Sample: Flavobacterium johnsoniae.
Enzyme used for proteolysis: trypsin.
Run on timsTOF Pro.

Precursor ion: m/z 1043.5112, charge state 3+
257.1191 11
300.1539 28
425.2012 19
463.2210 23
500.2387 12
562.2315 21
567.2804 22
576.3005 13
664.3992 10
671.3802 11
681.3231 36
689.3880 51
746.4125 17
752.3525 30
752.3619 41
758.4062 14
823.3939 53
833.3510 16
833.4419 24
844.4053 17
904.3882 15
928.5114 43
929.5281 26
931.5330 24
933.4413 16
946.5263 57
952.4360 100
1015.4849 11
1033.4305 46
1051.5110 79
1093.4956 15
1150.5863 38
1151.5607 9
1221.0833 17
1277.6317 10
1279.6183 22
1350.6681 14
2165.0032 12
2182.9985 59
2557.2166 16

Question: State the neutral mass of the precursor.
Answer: It is 3127.512 Da, since (m/z − 1.00728) × 3 gives that value.

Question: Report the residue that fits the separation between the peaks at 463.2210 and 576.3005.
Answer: The peaks are 113.0795 apart, matching leucine or isoleucine (L/I) with residue mass 113.0841.

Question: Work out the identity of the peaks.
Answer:
300.15,TPT internal
425.20,y3
463.22,b4
562.23,PFMGE internal
567.28,y5
576.30,b5
671.38,b6-H2O
681.32,y6
689.39,b6
746.41,b7
752.36,y7
823.39,y8
833.44,b8
928.51,b9-H2O
946.53,b9
952.44,y9
1051.51,y10
1150.59,y11
1279.62,y12
1350.67,y13
2165.00,y21-H2O
2183.00,y21

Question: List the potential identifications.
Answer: YTPTLLGSIPFMGEAEAAEVVEAANAAYDK
Confidence in the match: almost certain, 99%

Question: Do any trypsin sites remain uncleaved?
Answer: No.

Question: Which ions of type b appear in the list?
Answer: b4, b5, b6, b7, b8 and b9.

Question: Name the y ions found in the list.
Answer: y3, y5, y6, y7, y8, y9, y10, y11, y12, y13 and y21.